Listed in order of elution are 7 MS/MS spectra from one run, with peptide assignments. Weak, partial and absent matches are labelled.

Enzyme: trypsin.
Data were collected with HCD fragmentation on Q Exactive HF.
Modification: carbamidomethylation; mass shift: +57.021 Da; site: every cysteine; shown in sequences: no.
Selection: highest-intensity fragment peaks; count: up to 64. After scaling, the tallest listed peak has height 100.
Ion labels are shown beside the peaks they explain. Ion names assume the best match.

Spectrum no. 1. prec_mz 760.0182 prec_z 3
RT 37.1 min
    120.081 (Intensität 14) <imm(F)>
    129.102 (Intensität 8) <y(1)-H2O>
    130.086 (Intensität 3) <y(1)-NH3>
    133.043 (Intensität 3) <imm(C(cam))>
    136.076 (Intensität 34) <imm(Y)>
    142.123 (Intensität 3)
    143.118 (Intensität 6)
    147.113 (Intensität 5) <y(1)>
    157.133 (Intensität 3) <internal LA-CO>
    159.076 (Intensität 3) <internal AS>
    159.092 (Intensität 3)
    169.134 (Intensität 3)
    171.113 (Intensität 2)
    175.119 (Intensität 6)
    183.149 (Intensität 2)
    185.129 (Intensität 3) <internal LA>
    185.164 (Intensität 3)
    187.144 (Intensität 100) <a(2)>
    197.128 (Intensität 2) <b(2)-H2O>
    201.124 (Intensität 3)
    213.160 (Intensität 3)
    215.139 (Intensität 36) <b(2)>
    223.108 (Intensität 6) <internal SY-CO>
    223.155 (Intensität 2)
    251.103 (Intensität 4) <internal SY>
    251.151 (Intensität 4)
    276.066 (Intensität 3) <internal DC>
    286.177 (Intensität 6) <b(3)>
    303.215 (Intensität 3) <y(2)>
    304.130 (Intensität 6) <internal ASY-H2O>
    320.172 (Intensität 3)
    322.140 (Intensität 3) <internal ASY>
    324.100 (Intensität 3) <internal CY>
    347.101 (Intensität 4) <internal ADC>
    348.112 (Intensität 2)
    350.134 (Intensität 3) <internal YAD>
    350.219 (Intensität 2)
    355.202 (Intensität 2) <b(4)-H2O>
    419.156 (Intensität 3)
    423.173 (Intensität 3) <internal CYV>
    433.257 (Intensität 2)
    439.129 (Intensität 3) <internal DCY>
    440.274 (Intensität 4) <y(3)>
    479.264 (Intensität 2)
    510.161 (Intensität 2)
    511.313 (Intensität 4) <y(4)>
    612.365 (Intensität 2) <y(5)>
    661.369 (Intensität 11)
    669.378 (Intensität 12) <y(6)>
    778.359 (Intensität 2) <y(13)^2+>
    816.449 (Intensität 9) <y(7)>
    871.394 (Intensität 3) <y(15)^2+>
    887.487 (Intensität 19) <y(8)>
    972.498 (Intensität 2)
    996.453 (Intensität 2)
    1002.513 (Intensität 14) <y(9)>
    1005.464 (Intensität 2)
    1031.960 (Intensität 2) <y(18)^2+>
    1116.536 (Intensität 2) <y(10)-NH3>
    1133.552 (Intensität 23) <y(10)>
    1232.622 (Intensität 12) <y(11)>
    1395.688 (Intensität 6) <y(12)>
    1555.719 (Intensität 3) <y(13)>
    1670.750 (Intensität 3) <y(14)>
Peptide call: TLASYADCYVMDAFGTAHRK with an M+1 precursor, probability 0.99

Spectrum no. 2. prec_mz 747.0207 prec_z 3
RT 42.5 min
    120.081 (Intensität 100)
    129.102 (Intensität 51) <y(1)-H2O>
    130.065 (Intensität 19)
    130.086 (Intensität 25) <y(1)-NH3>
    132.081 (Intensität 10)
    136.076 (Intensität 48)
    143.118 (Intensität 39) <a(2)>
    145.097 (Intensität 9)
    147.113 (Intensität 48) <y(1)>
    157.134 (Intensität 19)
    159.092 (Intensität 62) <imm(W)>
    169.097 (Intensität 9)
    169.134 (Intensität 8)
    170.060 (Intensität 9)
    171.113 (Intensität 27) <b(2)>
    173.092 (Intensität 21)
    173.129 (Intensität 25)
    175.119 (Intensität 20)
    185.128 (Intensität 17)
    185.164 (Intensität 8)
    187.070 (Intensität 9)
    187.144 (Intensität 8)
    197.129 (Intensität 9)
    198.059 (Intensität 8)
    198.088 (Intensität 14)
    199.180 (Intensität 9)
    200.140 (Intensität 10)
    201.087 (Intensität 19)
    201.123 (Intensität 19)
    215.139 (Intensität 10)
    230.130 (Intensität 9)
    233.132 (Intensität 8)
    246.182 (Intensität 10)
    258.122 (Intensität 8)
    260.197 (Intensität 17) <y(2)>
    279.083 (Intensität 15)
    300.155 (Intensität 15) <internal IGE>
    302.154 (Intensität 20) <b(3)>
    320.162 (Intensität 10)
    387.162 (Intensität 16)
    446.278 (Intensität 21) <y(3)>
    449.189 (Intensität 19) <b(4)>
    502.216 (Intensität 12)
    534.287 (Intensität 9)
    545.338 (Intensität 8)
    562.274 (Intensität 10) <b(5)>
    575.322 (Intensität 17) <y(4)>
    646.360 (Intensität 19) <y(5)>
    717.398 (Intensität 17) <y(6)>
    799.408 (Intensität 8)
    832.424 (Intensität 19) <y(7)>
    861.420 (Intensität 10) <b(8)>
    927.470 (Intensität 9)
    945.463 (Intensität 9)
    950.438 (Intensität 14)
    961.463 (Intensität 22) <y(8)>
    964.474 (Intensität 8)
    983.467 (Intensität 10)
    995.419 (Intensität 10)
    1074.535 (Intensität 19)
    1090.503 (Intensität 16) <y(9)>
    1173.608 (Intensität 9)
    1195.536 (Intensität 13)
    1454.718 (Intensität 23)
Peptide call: AVMM(ox)IGEIGGTAEEDAAEWIK with an M+2 precursor, probability 0.95

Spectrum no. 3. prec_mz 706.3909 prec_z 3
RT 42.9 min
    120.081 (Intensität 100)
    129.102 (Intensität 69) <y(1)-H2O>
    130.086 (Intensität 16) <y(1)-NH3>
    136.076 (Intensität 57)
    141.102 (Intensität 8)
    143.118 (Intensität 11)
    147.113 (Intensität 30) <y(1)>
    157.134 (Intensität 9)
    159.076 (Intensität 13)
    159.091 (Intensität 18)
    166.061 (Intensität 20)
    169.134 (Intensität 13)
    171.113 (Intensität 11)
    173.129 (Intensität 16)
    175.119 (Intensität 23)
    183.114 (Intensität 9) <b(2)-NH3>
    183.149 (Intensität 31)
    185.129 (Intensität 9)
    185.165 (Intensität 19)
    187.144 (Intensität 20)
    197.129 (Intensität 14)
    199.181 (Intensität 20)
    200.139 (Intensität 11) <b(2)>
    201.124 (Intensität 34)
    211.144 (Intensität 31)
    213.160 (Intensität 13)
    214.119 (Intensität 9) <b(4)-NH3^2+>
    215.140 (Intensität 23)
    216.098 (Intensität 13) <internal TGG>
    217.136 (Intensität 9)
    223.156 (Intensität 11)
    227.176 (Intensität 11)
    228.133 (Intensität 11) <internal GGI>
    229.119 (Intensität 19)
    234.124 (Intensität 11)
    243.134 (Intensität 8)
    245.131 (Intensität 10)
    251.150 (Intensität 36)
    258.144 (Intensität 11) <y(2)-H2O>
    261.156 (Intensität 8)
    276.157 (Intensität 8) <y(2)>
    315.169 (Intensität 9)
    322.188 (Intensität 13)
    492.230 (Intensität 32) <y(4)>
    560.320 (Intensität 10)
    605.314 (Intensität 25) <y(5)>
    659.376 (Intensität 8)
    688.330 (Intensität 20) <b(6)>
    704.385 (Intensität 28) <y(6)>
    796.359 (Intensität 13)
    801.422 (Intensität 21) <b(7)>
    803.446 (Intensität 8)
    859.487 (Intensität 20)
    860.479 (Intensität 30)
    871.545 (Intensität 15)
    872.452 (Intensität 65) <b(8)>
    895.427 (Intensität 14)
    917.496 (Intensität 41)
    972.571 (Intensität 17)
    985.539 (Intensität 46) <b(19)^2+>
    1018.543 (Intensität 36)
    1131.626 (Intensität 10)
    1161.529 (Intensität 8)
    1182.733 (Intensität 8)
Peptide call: KAMLEDIAVLTGGIVISEEK with an M+1 precursor, probability 0.60 / KAMLEDIALVTGGIVISEEK with an M+1 precursor, probability 0.30

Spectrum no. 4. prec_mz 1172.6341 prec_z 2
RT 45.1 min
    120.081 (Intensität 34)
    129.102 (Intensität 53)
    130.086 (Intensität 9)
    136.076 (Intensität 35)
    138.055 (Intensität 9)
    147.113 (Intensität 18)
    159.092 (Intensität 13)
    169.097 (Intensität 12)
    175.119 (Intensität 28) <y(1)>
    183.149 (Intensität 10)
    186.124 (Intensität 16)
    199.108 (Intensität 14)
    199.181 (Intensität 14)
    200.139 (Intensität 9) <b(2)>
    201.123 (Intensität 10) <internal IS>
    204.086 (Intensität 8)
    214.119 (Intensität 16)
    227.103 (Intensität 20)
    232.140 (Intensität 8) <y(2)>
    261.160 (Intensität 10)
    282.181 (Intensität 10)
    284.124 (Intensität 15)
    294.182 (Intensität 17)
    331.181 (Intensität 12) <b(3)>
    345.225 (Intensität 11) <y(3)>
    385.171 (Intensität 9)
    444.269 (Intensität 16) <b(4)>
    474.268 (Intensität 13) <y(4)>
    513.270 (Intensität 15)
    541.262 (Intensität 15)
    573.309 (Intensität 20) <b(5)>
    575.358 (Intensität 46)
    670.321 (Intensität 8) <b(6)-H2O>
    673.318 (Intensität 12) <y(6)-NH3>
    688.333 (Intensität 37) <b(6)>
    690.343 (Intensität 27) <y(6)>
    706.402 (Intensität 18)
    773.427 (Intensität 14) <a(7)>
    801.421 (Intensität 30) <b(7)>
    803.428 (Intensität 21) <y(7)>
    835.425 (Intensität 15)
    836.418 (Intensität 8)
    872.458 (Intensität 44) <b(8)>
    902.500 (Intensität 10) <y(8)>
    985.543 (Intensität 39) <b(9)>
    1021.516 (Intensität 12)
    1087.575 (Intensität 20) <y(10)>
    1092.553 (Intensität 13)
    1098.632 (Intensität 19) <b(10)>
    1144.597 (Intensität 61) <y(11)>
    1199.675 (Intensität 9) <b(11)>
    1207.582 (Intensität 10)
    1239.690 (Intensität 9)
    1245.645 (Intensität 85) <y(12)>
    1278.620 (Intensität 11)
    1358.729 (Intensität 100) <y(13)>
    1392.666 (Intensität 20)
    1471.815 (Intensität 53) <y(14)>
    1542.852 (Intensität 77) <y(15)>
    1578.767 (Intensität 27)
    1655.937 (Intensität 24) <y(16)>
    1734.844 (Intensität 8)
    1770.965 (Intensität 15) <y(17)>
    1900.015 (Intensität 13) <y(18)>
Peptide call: KAMLEDIAILTGGQVISEELGR with an M+1 precursor, probability 0.99

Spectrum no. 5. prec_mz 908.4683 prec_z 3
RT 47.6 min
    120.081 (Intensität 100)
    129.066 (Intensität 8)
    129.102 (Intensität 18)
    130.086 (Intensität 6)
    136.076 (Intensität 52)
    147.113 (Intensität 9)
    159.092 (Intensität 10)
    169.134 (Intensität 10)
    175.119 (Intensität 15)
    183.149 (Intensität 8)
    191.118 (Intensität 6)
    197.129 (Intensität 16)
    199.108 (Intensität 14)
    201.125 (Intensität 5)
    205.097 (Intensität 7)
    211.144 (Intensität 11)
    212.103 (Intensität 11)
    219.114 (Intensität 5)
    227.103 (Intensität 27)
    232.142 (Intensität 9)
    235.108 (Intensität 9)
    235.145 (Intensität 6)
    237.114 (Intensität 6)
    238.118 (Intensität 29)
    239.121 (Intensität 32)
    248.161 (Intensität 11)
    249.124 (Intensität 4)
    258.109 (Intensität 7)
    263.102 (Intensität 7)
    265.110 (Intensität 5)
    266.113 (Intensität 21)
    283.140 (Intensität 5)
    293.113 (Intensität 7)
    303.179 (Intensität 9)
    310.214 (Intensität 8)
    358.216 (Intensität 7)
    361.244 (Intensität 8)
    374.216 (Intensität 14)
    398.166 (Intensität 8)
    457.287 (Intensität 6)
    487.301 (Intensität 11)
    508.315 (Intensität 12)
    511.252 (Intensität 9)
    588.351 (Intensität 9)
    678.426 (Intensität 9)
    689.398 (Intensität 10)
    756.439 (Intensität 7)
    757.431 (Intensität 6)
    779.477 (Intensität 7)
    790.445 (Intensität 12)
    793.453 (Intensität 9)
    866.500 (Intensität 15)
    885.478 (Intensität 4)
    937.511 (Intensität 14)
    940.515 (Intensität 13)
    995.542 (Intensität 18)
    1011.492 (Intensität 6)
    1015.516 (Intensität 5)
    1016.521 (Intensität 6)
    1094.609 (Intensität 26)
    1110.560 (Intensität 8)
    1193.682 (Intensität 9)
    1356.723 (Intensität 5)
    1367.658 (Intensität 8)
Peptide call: not identified

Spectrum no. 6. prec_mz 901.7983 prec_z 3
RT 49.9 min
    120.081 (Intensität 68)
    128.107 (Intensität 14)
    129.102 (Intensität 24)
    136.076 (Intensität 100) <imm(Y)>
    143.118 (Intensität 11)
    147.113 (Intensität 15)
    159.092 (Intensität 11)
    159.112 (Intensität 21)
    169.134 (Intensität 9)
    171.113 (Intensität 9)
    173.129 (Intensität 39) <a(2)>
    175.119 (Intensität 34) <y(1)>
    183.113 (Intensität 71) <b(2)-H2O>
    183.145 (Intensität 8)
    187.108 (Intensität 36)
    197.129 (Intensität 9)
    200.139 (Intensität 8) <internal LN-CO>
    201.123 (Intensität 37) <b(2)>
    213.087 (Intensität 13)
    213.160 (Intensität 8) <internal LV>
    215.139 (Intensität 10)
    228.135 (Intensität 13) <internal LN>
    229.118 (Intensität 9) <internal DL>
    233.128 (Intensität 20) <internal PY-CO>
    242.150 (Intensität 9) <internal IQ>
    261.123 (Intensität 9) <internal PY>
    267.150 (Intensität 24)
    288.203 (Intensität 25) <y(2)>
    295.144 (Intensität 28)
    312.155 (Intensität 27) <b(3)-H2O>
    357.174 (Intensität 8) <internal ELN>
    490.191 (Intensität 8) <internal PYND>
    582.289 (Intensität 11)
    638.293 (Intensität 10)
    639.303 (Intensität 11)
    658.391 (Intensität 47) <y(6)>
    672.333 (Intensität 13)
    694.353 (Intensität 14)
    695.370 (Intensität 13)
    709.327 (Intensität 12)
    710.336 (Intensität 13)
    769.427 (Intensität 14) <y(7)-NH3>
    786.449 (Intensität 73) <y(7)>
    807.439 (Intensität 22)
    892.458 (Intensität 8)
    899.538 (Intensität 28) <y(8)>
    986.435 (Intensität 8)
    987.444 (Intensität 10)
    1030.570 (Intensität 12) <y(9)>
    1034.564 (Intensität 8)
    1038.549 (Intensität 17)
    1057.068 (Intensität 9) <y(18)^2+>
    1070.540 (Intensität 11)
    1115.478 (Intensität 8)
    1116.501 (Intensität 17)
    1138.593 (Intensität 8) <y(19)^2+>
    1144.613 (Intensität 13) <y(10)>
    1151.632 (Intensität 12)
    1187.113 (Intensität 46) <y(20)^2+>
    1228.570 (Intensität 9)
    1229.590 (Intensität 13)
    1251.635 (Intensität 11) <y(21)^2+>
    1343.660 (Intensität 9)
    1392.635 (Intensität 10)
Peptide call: VTEPYNDLVREELNMIQGALELR with an M+1 precursor, probability 0.99

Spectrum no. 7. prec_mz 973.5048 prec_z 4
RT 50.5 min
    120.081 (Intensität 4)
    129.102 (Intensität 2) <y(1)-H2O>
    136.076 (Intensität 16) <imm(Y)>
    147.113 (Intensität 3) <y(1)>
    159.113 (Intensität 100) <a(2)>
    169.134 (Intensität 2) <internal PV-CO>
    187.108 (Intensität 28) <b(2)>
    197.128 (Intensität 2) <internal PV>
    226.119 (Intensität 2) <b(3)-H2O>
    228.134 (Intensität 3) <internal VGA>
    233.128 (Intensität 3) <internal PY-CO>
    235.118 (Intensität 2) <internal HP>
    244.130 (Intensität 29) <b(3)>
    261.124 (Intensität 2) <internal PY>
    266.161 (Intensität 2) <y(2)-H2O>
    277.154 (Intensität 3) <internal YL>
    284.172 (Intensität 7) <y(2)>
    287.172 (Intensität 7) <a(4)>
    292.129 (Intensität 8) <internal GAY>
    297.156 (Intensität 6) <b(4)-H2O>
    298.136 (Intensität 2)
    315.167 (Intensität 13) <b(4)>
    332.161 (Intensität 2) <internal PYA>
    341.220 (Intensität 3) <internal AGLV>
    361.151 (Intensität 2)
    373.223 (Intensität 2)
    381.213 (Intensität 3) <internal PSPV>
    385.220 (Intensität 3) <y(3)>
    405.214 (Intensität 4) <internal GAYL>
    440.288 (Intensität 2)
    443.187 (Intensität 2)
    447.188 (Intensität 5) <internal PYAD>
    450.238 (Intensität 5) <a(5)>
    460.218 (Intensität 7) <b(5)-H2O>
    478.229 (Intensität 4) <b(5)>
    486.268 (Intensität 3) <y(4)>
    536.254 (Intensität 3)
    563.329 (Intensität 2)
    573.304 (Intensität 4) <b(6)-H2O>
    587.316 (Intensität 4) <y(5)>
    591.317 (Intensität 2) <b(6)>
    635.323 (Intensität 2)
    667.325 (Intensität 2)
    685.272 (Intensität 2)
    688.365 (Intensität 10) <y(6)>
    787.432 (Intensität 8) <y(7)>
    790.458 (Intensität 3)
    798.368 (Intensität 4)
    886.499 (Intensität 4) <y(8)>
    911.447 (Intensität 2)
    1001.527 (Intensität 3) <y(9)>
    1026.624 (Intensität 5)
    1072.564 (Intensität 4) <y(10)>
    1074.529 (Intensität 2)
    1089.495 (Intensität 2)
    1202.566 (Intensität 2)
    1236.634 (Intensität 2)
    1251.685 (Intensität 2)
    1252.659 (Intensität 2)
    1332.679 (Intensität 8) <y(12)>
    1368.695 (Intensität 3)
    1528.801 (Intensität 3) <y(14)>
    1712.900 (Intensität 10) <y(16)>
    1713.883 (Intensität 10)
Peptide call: SVGAYLMVDMAHIAGLVAAGLHPSPVPYADVVTTTTHK with an M+1 precursor, probability 0.99